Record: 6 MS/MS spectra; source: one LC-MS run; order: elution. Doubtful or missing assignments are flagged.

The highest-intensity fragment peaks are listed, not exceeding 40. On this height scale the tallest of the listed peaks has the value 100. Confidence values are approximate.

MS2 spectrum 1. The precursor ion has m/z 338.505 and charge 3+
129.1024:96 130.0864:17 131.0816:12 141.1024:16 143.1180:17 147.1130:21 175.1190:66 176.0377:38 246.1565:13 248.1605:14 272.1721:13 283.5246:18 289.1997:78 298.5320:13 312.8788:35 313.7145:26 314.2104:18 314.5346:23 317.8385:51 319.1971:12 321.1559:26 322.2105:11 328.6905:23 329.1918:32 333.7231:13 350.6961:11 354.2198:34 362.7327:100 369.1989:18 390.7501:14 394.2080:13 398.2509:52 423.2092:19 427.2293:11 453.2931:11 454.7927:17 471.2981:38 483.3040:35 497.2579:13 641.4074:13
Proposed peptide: APPSDKQDR (90%)
Modifications: none
Calculated monoisotopic mass: 1012.4938 Da
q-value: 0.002
Protein: Heat shock 70 kDa protein 4L (Hspa4l, P48722)
Identified fragments: 175.1190: y1 +R; 423.2092: y7(2+); 141.1024: a2

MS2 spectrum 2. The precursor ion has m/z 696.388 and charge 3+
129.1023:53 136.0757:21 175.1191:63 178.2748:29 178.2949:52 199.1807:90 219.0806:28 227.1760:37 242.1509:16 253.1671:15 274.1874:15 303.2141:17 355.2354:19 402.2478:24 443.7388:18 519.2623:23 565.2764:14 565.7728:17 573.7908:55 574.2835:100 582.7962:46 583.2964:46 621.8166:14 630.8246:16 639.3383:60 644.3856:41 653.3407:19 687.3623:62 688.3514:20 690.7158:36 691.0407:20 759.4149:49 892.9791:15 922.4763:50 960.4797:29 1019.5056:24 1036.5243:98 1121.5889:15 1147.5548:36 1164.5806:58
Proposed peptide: RHEAAVPPLAVSSSRPEKR (60%)
Identified fragments: 175.1191: y1 +R; 303.2141: y2 +K; 565.2764: b5; 892.9791: b17(2+); 690.7158: p-NH3(3+)

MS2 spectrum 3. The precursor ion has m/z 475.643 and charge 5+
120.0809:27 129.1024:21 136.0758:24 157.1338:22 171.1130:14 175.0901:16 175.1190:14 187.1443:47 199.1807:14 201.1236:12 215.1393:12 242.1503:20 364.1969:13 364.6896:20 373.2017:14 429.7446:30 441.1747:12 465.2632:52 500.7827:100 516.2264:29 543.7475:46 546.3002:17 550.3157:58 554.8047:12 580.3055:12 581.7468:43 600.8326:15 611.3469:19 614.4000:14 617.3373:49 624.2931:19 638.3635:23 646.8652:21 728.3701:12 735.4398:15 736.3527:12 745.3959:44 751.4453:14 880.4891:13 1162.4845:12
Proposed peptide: STDHPKYSDMIVAAIQAEKNR (99%)
Modifications: none
Calculated monoisotopic mass: 2373.1747 Da
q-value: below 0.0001
Identified fragments: 175.1190: y1 +R; 546.3002: y4 +EKN; 617.3373: y5 +A; 745.3959: y6 +Q; 373.2017: y6(2+); 429.7446: y7(2+) +I; 465.2632: y8(2+) +A; 500.7827: y9(2+) +A; 550.3157: y10(2+) +V; 441.1747: b4; 516.2264: b9(2+); 1162.4845: b10 +M; 581.7468: b10(2+); 728.3701: y6-NH3; 364.1969: y6-H2O(2+); 364.6896: y6-NH3(2+); 171.1130: VA internal; 242.1503: IQ internal; 136.0758: immonium Y

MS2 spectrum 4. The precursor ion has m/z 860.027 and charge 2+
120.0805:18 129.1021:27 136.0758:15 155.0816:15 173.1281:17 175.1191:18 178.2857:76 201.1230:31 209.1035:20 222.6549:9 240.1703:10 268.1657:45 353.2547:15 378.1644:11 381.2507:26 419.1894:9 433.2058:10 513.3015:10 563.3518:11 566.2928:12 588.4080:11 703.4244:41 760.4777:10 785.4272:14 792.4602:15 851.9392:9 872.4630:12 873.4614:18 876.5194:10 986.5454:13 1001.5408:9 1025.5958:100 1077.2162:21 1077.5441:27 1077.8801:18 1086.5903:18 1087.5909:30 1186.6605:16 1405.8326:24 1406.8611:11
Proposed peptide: SLLPGLLPGPADKLISK (90%)
Modifications: none
Calculated monoisotopic mass: 1718.0342 Da
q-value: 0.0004
Protein: Enhancer of mRNA-decapping protein 4 (Edc4, Q3UJB9)
Identified fragments: 588.4080: y5; 703.4244: y6 +D; 1025.5958: y10; 513.3015: y10(2+); 1405.8326: y14; 201.1230: b2 +SL; 129.1021: y1-H2O; 563.3518: b6-H2O; 173.1281: a2; 268.1657: LPG internal; 381.2507: LLPG internal; 566.2928: PGPADK internal

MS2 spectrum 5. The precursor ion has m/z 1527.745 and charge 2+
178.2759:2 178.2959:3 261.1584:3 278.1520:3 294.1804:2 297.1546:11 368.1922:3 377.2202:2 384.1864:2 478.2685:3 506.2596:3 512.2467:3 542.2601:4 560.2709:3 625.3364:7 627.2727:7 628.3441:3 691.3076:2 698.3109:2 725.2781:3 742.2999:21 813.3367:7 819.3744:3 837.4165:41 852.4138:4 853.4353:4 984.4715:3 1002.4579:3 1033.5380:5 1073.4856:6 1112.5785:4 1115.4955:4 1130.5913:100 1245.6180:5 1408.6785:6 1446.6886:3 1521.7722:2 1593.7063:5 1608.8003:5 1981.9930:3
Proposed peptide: LFAPAQSQDDPYLSIYDPPVPDFTVMK (99%)
Modifications: none
Calculated monoisotopic mass: 3053.4732 Da
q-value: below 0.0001
Protein: Mannose-6-phosphate isomerase (Mpi, Q924M7)
Identified fragments: 278.1520: y2 +MK; 377.2202: y3 +V; 478.2685: y4 +T; 625.3364: y5 +F; 837.4165: y7 +PD; 1033.5380: y9 +PV; 1130.5913: y10 +P; 1245.6180: y11 +D; 1408.6785: y12 +Y; 1521.7722: y13 +I; 1608.8003: y14 +S; 1981.9930: y17 +PYL; 261.1584: b2 +LF; 628.3441: b6; 1073.4856: b10; 1446.6886: b13 +PYL; 1112.5785: y10-H2O; 294.1804: PPV internal; 297.1546: PAQ internal; 368.1922: APAQ internal; 384.1864: PAQS internal; 506.2596: PPVPD internal; 512.2467: PAQSQ internal; 560.2709: PDFTV internal; 627.2727: PAQSQD internal; 691.3076: PDFTVM internal

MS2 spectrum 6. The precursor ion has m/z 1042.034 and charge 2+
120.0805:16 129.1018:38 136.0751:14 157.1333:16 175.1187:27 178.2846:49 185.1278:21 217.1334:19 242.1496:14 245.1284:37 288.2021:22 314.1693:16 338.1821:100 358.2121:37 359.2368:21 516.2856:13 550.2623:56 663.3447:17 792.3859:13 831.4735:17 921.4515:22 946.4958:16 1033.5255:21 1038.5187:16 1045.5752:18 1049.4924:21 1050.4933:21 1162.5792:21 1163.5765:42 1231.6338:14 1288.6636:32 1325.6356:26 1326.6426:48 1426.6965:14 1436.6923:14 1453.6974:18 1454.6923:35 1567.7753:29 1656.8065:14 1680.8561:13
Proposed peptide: AIEISGSHGWVDMLIDIAR (99%)
Modifications: none
Calculated monoisotopic mass: 2082.0568 Da
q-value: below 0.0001
Protein: Intraflagellar transport protein 122 homolog (Ift122, Q6NWV3)
Identified fragments: 175.1187: y1 +R; 359.2368: y3 +IA; 831.4735: y7; 946.4958: y8 +D; 1045.5752: y9 +V; 1231.6338: y10 +W; 1288.6636: y11 +G; 1656.8065: y15; 185.1278: b2 +AI; 314.1693: b3 +E; 157.1333: a2; 1033.5255: p-NH3(2+); 358.2121: MLI internal
Further peaks fit a co-eluting peptide: ASPFLLQYIQEEIPDYR/2 at m/z 1041.54, with 338.1821: y2; 550.2623: y4; 663.3447: y5; 792.3859: y6; 1325.6356: y10; 1453.6974: y11

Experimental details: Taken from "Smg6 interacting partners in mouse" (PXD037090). Sample from Mus musculus. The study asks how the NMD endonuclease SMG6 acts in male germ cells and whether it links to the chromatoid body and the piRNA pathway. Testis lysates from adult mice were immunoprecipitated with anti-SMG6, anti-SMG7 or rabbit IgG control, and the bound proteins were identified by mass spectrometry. Protease for the digest: trypsin. How were the spectra acquired? On LTQ Orbitrap Elite, using HCD.